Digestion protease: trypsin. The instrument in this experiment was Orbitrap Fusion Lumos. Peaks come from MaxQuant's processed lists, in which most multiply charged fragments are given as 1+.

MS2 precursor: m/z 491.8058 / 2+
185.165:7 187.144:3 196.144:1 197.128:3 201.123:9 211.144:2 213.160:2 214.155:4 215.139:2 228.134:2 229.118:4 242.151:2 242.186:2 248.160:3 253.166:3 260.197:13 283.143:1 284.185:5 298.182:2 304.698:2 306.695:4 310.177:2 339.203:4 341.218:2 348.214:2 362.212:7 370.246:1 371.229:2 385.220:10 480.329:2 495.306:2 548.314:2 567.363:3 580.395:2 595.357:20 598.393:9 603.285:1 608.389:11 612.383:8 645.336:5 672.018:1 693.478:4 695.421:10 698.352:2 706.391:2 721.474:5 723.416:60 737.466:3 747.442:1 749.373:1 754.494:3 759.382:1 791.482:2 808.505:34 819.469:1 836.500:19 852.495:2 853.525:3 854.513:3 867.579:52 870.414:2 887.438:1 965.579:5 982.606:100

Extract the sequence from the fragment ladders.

The precursor is at m/z 491.8058, its charge is 2+, and its neutral mass is 981.597 Da.

y series | from C-terminus | start H2O + H+ (19.018):
y2 260.197: +241.179 = a gap that fits K + L/I (order open)
y(n) 598.393: +338.196 = an open gap
y(n) 754.494: +156.101 = R
y(n) 867.579: +113.085 = L/I
Remainder from the last y ion to MH+: 115.03 = D

In the b series, reading runs from the N-terminus and begins at a proton (1.007):
b2 229.118: +228.111 = a gap that fits D + L/I, or E + V, or M + P (order open)
b3 385.220: +156.102 = R
b5 595.357: +210.137 = a gap that fits L/I + P (order open)
b6 723.416: +128.059 = Q
b7 836.500: +113.084 = L/I
MH+ less water exceeds the last b ion by 128.09, corresponding to K

Reading, N- to C-terminus: DLR<gap 210.137>QLK (unresolved stretches are given as masses). Each L may be isoleucine.

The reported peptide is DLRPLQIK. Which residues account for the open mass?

PL accounts for the 210.137 gap (calc. 210.137).
The peptide's calculated mass is 981.597 Da.

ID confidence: firm
Annotation: y2 260.197, y5 598.393, y6 754.494, y7 867.579, b2 229.118, b3 385.220, b5 595.357, b5^2 298.182, b6 723.416, b6^2 362.212, b7 836.500, y2-H2O 242.186, y3-H2O 370.246, y3-NH3 371.229, y6-NH3 737.466, b6-NH3 706.391, b7-NH3 819.469, a2 201.123, a5 567.363, a6 695.421, a7 808.505, precursor 982.606, internal PL 211.144, internal LQ-CO 214.155, internal LQ 242.151, internal PLQ 339.203, internal LRPL 480.329, internal RPLQ 495.306